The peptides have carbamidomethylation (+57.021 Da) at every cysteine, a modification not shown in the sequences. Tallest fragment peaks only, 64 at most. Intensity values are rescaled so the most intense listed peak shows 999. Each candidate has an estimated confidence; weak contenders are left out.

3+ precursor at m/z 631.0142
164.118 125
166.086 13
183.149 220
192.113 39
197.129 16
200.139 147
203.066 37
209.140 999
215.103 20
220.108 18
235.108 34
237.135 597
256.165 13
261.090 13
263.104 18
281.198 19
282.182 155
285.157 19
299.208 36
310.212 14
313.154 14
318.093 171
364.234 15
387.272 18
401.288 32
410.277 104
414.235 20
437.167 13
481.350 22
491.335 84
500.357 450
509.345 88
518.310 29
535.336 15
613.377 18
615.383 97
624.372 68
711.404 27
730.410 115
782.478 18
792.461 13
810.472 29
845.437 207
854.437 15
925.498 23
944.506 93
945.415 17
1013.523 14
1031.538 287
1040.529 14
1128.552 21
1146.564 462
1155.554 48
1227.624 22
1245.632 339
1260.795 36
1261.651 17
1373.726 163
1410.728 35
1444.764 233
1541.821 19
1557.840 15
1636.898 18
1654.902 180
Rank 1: HVPIAKVDSVDDDVRIL, 99%
Modified residues: none
Calculated monoisotopic mass: 1890.0211 Da
Precursor error: -0.2 ppm
Intensity explained: 81%
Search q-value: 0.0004
Organism: Caenorhabditis elegans
Measured neutral mass: 1890.021 Da
Order not fixed by the main ion series: H1-V2, R15-L17
Matched peaks: 197.129 -> int. VP, 200.139 -> int. AK, 203.066 -> int. DS, 209.140 -> a_2, 215.103 -> int. VD, 237.135 -> b_2, 282.182 -> int. PIA, 299.208 -> int. AKV, 310.212 -> int. VPI, 364.234 -> b_7-H2O(2+), 401.288 -> y_3, 410.277 -> int. PIAK, 414.235 -> int. AKVD, 500.357 -> y_4, 509.345 -> int. PIAKV, 518.310 -> b_5, 615.383 -> y_5, 624.372 -> int. PIAKVD, 730.410 -> y_6, 845.437 -> y_7, 944.506 -> y_8, 1013.523 -> y_9-H2O, 1031.538 -> y_9, 1128.552 -> y_10-H2O, 1146.564 -> y_10, 1227.624 -> y_11-H2O, 1245.632 -> y_11, 1373.726 -> y_12, 1444.764 -> y_13, 1557.840 -> y_14, 1636.898 -> y_15-H2O, 1654.902 -> y_15

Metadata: The sample comes from Caenorhabditis elegans. Sample conditions: strain: syp-4::ha(ie29); gfp::cosa-1(meIs8); genotype: HA-tagged SYP-4, GFP-tagged COSA-1; material: meiotic nuclei from germline; time: young adult (48 hours after L1); medium: peptone-enriched nematode growth medium with E. coli OP50; treatment: bait: anti-HA antibody (SYP-4::HA); extract: anti-HA immunoprecipitation, in-gel digestion. The digestion used chymotrypsin.